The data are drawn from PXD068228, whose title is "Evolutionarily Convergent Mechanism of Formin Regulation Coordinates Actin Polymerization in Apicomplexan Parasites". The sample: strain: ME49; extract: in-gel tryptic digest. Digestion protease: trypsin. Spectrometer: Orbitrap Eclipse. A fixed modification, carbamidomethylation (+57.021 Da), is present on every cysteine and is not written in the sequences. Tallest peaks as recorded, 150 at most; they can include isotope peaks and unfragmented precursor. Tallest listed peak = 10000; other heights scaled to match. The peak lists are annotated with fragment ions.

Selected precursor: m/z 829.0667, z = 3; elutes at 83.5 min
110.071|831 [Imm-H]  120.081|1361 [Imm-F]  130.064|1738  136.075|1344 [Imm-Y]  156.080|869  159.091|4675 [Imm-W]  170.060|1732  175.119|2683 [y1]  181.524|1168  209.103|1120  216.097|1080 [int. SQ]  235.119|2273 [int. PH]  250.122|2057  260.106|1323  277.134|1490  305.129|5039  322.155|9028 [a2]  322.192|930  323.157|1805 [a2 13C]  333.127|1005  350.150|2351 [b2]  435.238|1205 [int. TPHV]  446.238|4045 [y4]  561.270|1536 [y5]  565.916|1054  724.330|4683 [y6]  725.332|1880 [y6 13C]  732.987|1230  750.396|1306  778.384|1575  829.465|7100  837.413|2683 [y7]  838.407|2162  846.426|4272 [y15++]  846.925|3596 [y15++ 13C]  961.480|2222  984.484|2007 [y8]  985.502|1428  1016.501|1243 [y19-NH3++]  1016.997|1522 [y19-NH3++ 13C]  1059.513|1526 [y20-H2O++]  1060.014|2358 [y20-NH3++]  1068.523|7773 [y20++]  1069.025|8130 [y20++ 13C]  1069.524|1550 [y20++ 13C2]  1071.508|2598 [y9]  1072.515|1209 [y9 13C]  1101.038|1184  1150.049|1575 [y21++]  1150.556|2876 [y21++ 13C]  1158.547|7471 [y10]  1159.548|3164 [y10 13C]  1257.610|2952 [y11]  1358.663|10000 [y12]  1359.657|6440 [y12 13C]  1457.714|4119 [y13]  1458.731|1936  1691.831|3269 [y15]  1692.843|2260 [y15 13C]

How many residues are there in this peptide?
22 residues in total.

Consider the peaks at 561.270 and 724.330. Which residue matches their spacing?
Gap 163.060: tyrosine (Y), residue mass 163.063.

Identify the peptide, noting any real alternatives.
* WYSQAGTPHVTVSSFIYDAAER	99%